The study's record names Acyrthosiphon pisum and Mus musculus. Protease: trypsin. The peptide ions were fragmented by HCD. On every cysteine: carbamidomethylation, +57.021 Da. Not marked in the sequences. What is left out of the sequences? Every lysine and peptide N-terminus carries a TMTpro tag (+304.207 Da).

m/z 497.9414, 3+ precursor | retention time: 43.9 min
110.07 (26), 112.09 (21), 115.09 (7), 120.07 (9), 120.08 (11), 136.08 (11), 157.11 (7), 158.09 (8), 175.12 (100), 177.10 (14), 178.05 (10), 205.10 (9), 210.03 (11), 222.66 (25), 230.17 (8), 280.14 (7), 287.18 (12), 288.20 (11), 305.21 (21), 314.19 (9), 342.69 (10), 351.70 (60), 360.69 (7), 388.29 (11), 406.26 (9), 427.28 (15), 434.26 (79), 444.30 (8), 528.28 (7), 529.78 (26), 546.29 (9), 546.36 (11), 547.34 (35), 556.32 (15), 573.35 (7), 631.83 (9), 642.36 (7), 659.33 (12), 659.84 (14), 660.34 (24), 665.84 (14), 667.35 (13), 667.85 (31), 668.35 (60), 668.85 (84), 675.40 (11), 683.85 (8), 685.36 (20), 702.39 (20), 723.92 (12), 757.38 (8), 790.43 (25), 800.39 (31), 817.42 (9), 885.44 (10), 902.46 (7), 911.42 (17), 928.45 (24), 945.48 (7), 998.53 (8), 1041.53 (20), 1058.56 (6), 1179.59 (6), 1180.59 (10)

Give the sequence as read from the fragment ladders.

The precursor ion (m/z 497.9414, charge 3+) has a neutral mass of 1490.802 Da.

y series, C-terminal residue first, counted from water plus a proton (19.018):
y1 175.12: +156.10 = R
y3 444.30: +269.18 = possibly L/I + R
y4 573.35: +129.05 = E
y5 702.39: +129.04 = E
y6 817.42: +115.03 = D
y7 945.48: +128.06 = Q
y8 1058.56: +113.08 = L/I
Delta mass, final y ion to intact peptide (MH+): 433.25 = E with the terminal +304.21

We read the b series from the N-terminus, starting from a proton (1.007):
b1 434.26: +433.25 = E with the terminal +304.21
b2 547.34: +113.08 = L/I
b3 675.40: +128.06 = Q
b4 790.43: +115.03 = D

That gives ELQDEE<269.18>R; these steps do not settle the rest. L = Leu or Ile.

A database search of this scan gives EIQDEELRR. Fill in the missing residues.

- LR: calculated 269.185, observed 269.18
Whole peptide: calculated 1490.801 Da, measured 1490.802.

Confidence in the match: 99%
Marked peaks: y1 = 175.12; b1 = 434.26; y5++ = 351.70; b2 = 547.34; y6-NH3 = 800.39; y8++ = 529.78; b4 = 790.43; y3++ = 222.66; y7-NH3 = 928.45; R-NH3 immonium = 112.09; tag ion = 305.21; y5-NH3 = 685.36; y5 = 702.39; y8-NH3 = 1041.53; y3-NH3 = 427.28; y4-NH3 = 556.32; y4++ = 287.18; b3 = 675.40; y5-H2O++ = 342.69; y2-NH3 = 314.19; a1 = 406.26; y6 = 817.42; y1-NH3 = 158.09; y3 = 444.30; y7 = 945.48; y4 = 573.35; int. EELR = 528.28; y1-H2O = 157.11; y8 = 1058.56